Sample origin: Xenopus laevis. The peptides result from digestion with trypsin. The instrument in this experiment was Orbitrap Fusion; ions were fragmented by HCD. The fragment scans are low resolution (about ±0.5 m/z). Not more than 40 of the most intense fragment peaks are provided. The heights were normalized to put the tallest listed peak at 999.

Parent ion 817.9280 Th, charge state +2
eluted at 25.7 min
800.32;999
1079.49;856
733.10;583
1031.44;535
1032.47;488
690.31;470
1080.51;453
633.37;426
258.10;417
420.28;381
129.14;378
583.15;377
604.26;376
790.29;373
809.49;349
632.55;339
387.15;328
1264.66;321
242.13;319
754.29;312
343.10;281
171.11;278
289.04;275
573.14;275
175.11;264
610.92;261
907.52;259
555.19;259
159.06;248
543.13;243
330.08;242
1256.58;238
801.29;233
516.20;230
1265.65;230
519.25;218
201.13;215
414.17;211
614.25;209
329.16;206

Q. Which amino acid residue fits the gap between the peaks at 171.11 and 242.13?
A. With a residue mass of 71.04, alanine (A) matches the gap of 71.02.

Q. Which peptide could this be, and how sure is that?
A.
#1 AVAEGKGDQFLVGTSR: confident, 99%

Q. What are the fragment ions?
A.
m/z 175.11: y1
m/z 420.28: y4
m/z 519.25: y5
m/z 907.52: y8
m/z 1079.49: y10
m/z 604.26: y11++
m/z 1264.66: y12
m/z 733.10: y14++
m/z 171.11: b2
m/z 242.13: b3
m/z 343.10: a4
m/z 632.55: y6 or y12++
m/z 1080.51: y10 13C
m/z 1265.65: y12 13C

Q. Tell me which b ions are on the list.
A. b2 and b3.

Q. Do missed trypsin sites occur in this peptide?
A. Cleavage did not occur after K6; the total is 1.

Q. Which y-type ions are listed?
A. y1, y4, y5, y8, y10, y11, y12 and y14.

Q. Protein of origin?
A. Echinoderm microtubule-associated protein-like 4 (eml4, Q2TAF3), residues 499 to 514 (shared; other genes: 4).